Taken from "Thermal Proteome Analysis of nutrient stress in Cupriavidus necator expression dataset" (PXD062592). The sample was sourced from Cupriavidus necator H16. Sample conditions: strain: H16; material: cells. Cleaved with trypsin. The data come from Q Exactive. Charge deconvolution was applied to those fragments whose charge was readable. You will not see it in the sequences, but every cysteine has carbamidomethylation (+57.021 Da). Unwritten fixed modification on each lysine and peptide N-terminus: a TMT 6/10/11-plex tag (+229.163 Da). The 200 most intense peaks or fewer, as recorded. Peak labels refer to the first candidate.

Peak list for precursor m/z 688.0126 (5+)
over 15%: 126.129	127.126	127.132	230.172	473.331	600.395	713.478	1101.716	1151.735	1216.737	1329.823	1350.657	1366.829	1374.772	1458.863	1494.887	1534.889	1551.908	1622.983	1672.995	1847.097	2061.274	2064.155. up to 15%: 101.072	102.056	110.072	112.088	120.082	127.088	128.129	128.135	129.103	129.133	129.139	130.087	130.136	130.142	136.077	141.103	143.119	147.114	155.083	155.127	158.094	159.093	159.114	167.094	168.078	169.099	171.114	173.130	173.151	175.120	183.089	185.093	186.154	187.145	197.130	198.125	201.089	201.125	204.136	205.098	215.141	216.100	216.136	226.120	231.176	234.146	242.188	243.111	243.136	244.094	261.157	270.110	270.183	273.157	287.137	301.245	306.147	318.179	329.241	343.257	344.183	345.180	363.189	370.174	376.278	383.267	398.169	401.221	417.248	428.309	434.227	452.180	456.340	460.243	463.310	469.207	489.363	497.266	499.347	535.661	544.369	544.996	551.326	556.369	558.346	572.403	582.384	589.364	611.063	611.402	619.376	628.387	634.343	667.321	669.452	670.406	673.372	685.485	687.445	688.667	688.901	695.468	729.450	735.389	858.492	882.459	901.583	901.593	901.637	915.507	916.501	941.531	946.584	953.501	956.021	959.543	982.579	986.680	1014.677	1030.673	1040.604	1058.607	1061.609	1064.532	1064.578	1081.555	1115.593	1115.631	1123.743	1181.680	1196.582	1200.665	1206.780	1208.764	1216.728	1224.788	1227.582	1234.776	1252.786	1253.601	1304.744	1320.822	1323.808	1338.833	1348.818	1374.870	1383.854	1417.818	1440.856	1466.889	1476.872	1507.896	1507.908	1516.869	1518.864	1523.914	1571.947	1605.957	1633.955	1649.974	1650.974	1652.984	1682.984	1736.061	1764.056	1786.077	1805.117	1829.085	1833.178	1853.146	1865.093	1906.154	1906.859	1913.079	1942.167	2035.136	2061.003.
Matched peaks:
Q immonium: 101.07
E immonium: 102.06
H immonium: 110.07
reporter: 126.13
reporter: 127.13
reporter: 127.13
reporter: 128.13
reporter: 128.14
reporter: 129.13
reporter: 129.14
reporter: 130.14
reporter: 130.14
int. AP-CO: 141.10
int. AP: 169.10
int. IT-CO: 187.15
int. IT-H2O: 197.13
int. AE: 201.09
int. IT: 215.14
int. TN: 216.10
intact tag: 230.17
intact tag iso1: 231.18
int. NQ: 243.11
int. IE: 243.14
int. GVI: 270.18
int. TIE: 344.18
y1+: 376.28
y2+: 473.33
y3+: 544.37
int. AEK: 558.35
int. DAEK: 673.37
b4+: 901.58
y4+: 901.64
a5+: 986.68
b5+: 1014.68
y5+: 1030.67
y6+: 1101.72
a6+: 1123.74
b6+: 1151.74
y7+: 1216.74
a7+: 1224.79
b7-H2O+: 1234.78
b7+: 1252.79
y8+: 1329.82
a8+: 1338.83
b8-H2O+: 1348.82
b8+: 1366.83
y9-H2O+: 1440.86
y9+: 1458.86
a9+: 1466.89
b9-H2O+: 1476.87
b9+: 1494.89
a10+: 1523.91
b10-NH3+: 1534.89
b10+: 1551.91
y10+: 1571.95
a11+: 1622.98
b11-NH3+: 1633.96
b11+: 1650.97
y11+: 1673.00
a12+: 1736.06
b12+: 1764.06
y12+: 1786.08
b13-H2O+: 1847.10
y14+: 1942.17
Best hit: SKVQLHTNQGVITIELDAEKAPK
Posterior probability: 99%
Alternatives: n/a
Matched intensity: 57%
Cleavages seen: 19 of 22
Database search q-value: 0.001
Species: Cupriavidus necator
Observed mass: 3435.027 Da